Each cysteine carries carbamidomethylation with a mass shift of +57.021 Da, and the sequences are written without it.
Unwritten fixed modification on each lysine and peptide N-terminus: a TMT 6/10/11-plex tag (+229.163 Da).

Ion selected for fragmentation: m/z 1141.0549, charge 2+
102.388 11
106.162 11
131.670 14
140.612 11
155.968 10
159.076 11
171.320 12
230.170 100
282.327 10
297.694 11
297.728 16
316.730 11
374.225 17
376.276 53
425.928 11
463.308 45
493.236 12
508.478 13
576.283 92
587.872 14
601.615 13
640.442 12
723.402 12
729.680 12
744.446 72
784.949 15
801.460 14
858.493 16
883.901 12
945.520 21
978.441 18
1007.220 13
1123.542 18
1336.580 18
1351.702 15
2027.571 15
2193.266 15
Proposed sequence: SGSDCLETQESGGPPSSK
Confidence: 99%
Monoisotopic mass: 2280.0946 Da
Mass error: +0.3 ppm
Share of listed intensity explained: 58%
Bonds covered: 9 of 17
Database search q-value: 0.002
Species: Mus musculus
Observed mass: 2280.095 Da
Residues whose order the peaks leave open: S1-G2, S3-D4, C5-E7, T8-E10, P14-S16
Identified fragments: 230.17: intact tag | 374.23: b2 | 376.28: y1 | 463.31: y2 | 576.28: b4 | 744.45: y5 | 801.46: y6 | 858.49: y7 | 945.52: y8 | 978.44: b7 | 1336.58: b10

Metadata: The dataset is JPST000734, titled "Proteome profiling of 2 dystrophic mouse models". Biological source: Mus musculus. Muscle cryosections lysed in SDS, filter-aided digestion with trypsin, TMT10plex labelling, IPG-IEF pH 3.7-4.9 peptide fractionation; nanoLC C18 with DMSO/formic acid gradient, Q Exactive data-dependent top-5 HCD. Sample conditions: strain: C57BL/6 background; material: tibialis anterior muscle; health: mixed: healthy and Duchenne muscular dystrophy models; time: 16 weeks of age; multiplexed genotypes: wild type, mdx, mdx52 (3 mice each); fraction: IEF fraction 24. The enzyme used for digestion was trypsin. Tandem mass spectra were obtained on Q Exactive by means of HCD fragmentation.